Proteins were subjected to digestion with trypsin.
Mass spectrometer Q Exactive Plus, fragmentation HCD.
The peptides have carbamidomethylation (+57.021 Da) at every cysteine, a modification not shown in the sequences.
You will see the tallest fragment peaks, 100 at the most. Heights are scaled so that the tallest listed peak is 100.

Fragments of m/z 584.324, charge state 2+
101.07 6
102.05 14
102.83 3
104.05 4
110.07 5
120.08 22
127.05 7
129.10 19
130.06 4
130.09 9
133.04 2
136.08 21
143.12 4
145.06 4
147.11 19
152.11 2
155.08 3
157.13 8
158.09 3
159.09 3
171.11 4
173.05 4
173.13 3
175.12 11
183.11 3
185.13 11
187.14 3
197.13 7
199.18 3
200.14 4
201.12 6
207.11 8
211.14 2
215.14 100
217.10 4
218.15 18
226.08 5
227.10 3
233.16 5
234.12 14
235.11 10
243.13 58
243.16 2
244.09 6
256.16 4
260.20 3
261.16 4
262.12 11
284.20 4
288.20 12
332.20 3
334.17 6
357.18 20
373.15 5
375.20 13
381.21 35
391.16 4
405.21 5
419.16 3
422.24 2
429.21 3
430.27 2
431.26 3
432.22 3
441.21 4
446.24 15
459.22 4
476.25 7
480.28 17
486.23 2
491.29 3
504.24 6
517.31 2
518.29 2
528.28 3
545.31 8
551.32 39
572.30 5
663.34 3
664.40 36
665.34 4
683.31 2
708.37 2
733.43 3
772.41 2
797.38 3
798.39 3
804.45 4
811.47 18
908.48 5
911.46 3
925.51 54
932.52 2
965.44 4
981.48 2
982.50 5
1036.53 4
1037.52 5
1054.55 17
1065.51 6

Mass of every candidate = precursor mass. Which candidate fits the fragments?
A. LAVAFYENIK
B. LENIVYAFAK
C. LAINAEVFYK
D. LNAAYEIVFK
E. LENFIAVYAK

The answer is E.

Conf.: 99%
Annotated peaks:
m/z 102.05: imm(E)
m/z 120.08: imm(F)
m/z 129.10: y1-H2O
m/z 130.09: y1-NH3
m/z 136.08: imm(Y)
m/z 143.12: int(AV-CO)
m/z 147.11: y1
m/z 157.13: int(IA-CO)
m/z 171.11: int(AV)
m/z 185.13: int(IA)
m/z 200.14: y2-H2O
m/z 201.12: y2-NH3
m/z 207.11: int(YA-CO)
m/z 215.14: a2
m/z 218.15: y2
m/z 226.08: int(EN-H2O)
m/z 233.16: int(FI-CO)
m/z 234.12: int(NF-CO)
m/z 235.11: int(YA)
m/z 243.13: b2
m/z 244.09: int(EN)
m/z 261.16: int(FI)
m/z 262.12: int(NF)
m/z 284.20: int(IAV)
m/z 332.20: int(FIA)
m/z 334.17: int(AVY)
m/z 357.18: b3
m/z 373.15: int(ENF-H2O)
m/z 375.20: int(NFI)
m/z 381.21: y3
m/z 391.16: int(ENF)
m/z 405.21: int(AVYA)
m/z 431.26: int(FIAV)
m/z 446.24: int(NFIA)
m/z 476.25: a4
m/z 480.28: y4
m/z 486.23: b4-H2O
m/z 504.24: b4
m/z 551.32: y5
m/z 664.40: y6
m/z 811.47: y7
m/z 908.48: y8-NH3
m/z 925.51: y8
m/z 1037.52: y9-NH3
m/z 1054.55: y9